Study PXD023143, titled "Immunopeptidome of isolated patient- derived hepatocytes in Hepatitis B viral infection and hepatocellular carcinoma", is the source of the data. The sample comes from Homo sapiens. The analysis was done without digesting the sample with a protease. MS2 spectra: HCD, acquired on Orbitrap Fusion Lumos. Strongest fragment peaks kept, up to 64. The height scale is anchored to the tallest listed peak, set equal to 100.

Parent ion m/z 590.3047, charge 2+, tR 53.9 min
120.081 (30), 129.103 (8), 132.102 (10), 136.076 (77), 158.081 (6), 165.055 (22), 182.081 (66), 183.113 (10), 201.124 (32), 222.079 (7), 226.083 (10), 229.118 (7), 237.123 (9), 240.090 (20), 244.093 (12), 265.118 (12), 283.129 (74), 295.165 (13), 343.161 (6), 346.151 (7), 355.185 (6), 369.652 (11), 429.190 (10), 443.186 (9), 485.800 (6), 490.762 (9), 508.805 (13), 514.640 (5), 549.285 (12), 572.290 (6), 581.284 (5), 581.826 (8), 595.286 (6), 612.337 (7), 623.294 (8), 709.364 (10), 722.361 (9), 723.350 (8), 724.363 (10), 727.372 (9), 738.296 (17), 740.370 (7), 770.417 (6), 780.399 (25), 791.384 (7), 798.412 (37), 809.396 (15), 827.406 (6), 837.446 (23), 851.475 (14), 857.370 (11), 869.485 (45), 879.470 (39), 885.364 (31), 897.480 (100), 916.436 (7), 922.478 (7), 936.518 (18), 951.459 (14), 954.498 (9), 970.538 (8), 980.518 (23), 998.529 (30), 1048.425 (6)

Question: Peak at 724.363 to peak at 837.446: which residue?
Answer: Spacing 113.083 -> leucine or isoleucine (L/I), residue mass 113.084.

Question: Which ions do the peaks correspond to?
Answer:
136.076,Y immonium
182.081,y1
183.113,internal-VT-H2O
201.124,internal-VT
226.083,b2-H2O
244.093,b2
265.118,y2-H2O
283.129,y2
343.161,b3
355.185,b6-H2O++
490.762,b9-H2O++
709.364,b6-H2O
724.363,y6
727.372,b6
770.417,a7
780.399,b7-H2O
798.412,b7
837.446,y7
869.485,a8
879.470,b8-H2O
897.480,b8
936.518,y8
970.538,a9
980.518,b9-H2O
998.529,b9

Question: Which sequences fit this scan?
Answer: ENVIRDAVTY 99%

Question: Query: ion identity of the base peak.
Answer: The peak at m/z 897.480 is assigned to b8, which represents the first 8 residues (ENVIRDAV), charge 1+.

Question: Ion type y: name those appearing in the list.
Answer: y1, y2, y6, y7 and y8.

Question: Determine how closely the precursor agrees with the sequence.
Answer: Using the theoretical m/z of 590.3039, one obtains an error of +1.4 ppm.

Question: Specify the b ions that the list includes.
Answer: b2, b3, b6, b7, b8 and b9.